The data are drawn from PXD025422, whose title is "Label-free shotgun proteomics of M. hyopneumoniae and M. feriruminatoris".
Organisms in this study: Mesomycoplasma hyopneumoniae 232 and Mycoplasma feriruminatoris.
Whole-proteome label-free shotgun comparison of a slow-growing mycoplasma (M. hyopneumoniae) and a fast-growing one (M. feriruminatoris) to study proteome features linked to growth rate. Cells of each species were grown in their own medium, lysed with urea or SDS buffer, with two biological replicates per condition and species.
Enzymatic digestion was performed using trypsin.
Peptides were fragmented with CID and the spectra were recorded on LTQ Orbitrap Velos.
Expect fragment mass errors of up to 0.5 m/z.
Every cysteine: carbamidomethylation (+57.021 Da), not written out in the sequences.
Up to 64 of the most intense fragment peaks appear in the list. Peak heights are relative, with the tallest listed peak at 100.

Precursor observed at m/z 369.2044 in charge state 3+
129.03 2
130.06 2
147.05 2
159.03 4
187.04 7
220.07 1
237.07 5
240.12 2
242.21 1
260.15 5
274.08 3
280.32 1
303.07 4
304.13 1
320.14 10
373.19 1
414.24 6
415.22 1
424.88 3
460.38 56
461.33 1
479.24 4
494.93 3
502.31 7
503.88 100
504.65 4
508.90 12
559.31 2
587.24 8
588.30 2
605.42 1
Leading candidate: VSADYRPGLK (almost certain, 99%)
Modifications: none
Molecular formula: C49H80N14O15
Precursor error: -1.3 ppm
Backbone bonds with an ion: 5 of 9
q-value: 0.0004
Source protein: Small ribosomal subunit protein uS9 (rpsI, Q5ZZN6)
Protein positions: 92-101
Protein's organism: Mesomycoplasma hyopneumoniae
Order not fixed by the main ion series: D4-R6, P7-G8, L9-K10
Peak labels:
129.03 2 y1-H2O
130.06 2 unassigned
147.05 2 unassigned
159.03 4 unassigned
187.04 7 b2
220.07 1 unassigned
237.07 5 unassigned
240.12 2 b3-H2O
242.21 1 unassigned
260.15 5 y2
274.08 3 unassigned
280.32 1 unassigned
303.07 4 unassigned
304.13 1 unassigned
320.14 10 unassigned
373.19 1 unassigned
414.24 6 y4
415.22 1 y4 M+1
424.88 3 y7++
460.38 56 y8++
461.33 1 unassigned
479.24 4 unassigned
494.93 3 unassigned
502.31 7 unassigned
503.88 100 y9++
504.65 4 unassigned
508.90 12 unassigned
559.31 2 unassigned
587.24 8 unassigned
588.30 2 unassigned
605.42 1 unassigned